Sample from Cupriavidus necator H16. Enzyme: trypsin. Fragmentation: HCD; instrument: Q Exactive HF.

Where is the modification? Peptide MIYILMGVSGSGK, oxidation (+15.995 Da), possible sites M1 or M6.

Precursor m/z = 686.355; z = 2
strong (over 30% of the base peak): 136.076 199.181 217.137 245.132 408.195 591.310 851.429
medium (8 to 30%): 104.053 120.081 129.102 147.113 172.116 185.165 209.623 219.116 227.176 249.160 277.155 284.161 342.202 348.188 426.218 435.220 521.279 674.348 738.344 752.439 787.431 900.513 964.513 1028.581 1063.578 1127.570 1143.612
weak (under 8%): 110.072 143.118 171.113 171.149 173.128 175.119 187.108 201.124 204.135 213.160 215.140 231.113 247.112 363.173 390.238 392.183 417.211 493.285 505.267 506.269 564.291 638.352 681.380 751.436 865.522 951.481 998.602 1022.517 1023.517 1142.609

Modified at M6: MIYILM[Oxidation]GVSGSGK. Ion(s) b2 at 245.132, b3 at 408.195 and y9 at 851.429: match for M6, no match for M1.

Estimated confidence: 99%
Peaks accounted for: 104.053 -> imm. M, 129.102 -> y1-H2O, 136.076 -> imm. Y, 147.113 -> y1, 187.108 -> y2-NH3, 204.135 -> y2, 217.137 -> a2, 245.132 -> b2, 249.160 -> internal-IY-CO, 277.155 -> internal-IY, 348.188 -> y4, 390.238 -> internal-IYI, 408.195 -> b3, 417.211 -> y5-H2O, 426.218 -> y9++, 435.220 -> y5, 493.285 -> a4, 521.279 -> b4, 564.291 -> y11++, 591.310 -> y7, 674.348 -> y8-CH4SO, 738.344 -> y8, 787.431 -> y9-CH4SO, 851.429 -> y9, 900.513 -> y10-CH4SO, 964.513 -> y10, 1063.578 -> y11-CH4SO, 1127.570 -> y11
Probable second peptide in the scan: IIDYIISEFKK [z=2] - 227.176 -> b2, 342.202 -> b3, 505.267 -> b4, 638.352 -> y5, 751.436 -> y6, 1142.609 -> y9